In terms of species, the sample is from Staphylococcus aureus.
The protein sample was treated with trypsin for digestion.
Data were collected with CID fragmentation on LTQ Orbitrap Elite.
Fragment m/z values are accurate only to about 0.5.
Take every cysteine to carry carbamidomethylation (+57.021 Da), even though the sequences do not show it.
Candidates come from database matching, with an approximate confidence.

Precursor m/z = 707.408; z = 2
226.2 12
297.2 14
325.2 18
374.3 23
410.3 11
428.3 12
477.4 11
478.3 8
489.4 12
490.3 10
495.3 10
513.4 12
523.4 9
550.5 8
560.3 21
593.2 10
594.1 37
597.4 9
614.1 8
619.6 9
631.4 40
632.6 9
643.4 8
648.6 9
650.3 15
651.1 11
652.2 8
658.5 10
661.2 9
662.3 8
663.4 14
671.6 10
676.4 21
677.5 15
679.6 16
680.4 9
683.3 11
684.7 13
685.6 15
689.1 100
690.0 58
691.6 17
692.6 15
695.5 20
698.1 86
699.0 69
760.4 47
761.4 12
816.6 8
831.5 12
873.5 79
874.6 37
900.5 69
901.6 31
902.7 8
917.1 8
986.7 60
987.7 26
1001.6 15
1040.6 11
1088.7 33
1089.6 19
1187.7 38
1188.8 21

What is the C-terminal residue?
Arginine, R.

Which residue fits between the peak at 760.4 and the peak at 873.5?
The spacing comes out at 113.1. That corresponds to leucine or isoleucine (L/I), residue mass 113.1.

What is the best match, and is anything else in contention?
1. LNSIIIEAADKAR (0.99)

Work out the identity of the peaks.
374.3 (y3), 489.4 (y4), 560.3 (y5), 631.4 (y6), 760.4 (y7), 873.5 (y8), 986.7 (y9), 550.5 (y10²⁺), 594.1 (y11²⁺), 428.3 (b4), 1040.6 (b10), 297.2 (b3-H2O), 410.3 (b4-H2O), 523.4 (b5-H2O), 513.4 (a5), 698.1 (prec-H2O²⁺), 632.6 (y6 M+1), 761.4 (y7 M+1), 874.6 (y8 M+1), 987.7 (y9 M+1)